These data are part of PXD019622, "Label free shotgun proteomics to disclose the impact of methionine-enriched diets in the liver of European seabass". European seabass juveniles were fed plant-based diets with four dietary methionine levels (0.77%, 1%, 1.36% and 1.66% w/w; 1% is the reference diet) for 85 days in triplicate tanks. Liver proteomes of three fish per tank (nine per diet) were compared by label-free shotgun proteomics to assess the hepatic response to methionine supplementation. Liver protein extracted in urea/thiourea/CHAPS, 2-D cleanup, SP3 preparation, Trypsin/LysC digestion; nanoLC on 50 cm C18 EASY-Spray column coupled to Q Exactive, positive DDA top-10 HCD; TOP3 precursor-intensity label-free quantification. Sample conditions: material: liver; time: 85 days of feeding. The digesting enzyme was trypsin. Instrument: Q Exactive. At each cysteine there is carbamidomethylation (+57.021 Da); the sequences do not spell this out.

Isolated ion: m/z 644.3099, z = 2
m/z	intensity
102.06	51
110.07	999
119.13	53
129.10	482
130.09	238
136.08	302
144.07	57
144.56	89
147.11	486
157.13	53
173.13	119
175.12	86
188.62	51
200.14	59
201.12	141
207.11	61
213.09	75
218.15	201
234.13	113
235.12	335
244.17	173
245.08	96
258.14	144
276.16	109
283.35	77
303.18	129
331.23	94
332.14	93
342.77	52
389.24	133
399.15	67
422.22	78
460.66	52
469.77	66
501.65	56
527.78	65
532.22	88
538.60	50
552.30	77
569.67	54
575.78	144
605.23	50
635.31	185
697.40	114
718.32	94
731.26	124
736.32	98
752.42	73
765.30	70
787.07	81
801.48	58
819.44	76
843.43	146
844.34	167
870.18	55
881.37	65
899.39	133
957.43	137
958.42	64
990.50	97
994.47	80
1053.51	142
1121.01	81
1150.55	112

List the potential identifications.
* HPDADSLYLEK, highly likely, 90%

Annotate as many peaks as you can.
imm. E (102.06); imm. H (110.07); y1-H2O (129.10); y1-NH3 (130.09); imm. Y (136.08); y1 (147.11); internal-SL-CO (173.13); internal-SL (201.12); internal-PD (213.09); b2 (235.12); y2-H2O (258.14); y2 (276.16); b3-H2O (332.14); y3 (389.24); internal-PDAD (399.15); y4 (552.30); y10^2 (575.78); b6-H2O (605.23); prec-H2O^2 (635.31); b7-H2O (718.32); b7 (736.32); y6 (752.42); b8-H2O (881.37); b8 (899.39); y9 (1053.51); y10 (1150.55)

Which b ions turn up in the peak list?
b2, b7 and b8.

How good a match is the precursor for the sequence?
The computed m/z is 644.3144; the error is therefore -7.0 ppm.